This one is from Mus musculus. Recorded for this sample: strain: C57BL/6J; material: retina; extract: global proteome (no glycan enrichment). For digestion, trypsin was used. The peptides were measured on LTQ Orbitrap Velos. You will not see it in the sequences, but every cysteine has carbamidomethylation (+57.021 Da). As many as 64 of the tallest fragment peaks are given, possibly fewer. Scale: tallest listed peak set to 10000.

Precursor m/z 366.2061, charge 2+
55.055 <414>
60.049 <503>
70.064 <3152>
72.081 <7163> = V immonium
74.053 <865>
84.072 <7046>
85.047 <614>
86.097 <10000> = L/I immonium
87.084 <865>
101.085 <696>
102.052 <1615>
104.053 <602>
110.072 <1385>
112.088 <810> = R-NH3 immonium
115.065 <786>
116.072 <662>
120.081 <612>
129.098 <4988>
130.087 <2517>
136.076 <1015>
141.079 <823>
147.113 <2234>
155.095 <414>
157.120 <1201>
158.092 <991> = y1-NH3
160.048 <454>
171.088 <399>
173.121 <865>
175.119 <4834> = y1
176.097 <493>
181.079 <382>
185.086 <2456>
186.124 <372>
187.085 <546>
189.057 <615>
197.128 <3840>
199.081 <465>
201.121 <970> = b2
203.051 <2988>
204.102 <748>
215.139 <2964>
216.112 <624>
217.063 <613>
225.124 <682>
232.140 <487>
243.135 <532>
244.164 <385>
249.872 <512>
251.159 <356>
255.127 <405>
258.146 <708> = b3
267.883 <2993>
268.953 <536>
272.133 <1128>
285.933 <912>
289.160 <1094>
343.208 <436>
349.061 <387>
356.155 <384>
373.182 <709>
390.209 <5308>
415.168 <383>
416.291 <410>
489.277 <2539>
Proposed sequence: SLGEVAR
Match confidence: 0.35
Other candidates: something unlisted - 0.65